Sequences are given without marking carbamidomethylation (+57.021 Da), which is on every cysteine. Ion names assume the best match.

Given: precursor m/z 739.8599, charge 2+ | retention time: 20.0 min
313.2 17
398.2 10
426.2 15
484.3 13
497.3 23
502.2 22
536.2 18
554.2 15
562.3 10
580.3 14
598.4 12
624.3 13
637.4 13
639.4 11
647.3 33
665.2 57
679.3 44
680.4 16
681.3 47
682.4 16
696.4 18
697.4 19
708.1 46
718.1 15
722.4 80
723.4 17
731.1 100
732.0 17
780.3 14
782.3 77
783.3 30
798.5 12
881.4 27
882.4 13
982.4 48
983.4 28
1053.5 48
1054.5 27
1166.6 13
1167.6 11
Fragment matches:
624.3,y5
681.3,y6
782.3,y7
881.4,y8
982.4,y9
1053.5,y10
1166.6,y11
313.2,b3
426.2,b4
497.3,b5
598.4,b6
697.4,b7
798.5,b8
580.3,b6-H2O
679.3,b7-H2O
780.3,b8-H2O
398.2,a4
731.1,p-H2O++
682.4,y6 iso1
783.3,y7 iso1
882.4,y8 iso1
983.4,y9 iso1
1054.5,y10 iso1
1167.6,y11 iso1
Best match: PSQIATVTGNM[Oxidation]ESK (confident)
Modifications: oxidation on M11
Elemental formula: C60H103N17O24S
Theoretical neutral mass: 1477.7083 Da
Error: -2.0 ppm
Bonds covered: 7 of 13
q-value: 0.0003
Observed mass: 1477.705 Da
Termini: one end was not made by the enzyme

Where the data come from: Experimental condition: run type: standard; material: synthetic tryptic peptide pool. MS instrument: Orbitrap Fusion ETD | fragmentation: CID. Fragments were measured at unit resolution, so match them within 0.5 m/z. Sample: chemically synthesised peptides.